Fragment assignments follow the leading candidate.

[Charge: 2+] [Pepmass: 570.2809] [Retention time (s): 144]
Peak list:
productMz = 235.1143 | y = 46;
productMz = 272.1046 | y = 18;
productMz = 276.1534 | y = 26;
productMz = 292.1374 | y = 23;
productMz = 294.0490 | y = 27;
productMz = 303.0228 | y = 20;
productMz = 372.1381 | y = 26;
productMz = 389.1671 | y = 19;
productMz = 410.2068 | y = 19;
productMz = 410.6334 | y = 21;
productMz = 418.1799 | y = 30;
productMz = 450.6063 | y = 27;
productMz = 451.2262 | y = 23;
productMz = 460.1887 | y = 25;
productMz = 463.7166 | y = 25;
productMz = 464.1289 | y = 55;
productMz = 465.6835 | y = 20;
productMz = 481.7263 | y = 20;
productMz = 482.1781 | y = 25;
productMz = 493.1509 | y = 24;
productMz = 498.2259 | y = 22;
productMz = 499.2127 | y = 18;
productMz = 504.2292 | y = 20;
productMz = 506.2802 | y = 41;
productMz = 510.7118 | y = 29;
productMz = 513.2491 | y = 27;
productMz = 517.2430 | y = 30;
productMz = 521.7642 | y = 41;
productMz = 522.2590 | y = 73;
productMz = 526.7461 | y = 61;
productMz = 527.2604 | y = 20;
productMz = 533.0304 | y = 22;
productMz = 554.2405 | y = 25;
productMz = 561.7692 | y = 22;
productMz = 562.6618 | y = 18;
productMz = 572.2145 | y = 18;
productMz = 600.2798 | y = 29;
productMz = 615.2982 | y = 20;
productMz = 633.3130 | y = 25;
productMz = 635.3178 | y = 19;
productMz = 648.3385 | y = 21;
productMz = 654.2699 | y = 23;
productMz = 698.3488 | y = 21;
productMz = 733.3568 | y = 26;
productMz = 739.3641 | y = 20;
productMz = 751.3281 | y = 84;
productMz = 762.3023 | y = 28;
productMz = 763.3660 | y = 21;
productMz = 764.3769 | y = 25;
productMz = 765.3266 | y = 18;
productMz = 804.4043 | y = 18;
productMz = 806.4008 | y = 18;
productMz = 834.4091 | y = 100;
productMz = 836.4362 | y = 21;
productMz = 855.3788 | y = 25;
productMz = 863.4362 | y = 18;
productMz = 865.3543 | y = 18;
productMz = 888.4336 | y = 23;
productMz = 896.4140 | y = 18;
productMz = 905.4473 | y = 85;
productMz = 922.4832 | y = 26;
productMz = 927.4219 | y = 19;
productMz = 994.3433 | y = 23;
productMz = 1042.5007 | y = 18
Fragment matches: 235.1143 b2; 276.1534 y2; 513.2491 y9-NH3²⁺; 521.7642 y9²⁺; 561.7692 p-NH3²⁺; 733.3568 y6; 751.3281 b7; 834.4091 y7; 888.4336 y8-NH3; 905.4473 y8; 1042.5007 y9
Proposed peptides:
  PHATSEQIEK (98%)
Mass error: -12.8 ppm | Share of listed intensity explained: 27% | Cleavages seen: 6 of 9

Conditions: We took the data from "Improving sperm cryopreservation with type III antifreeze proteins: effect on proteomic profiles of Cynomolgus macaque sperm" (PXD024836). Recorded for this sample: organism: Macaca fascicularis; material: sperm. Digestion: trypsin. Mass spectrometer used: timsTOF Pro.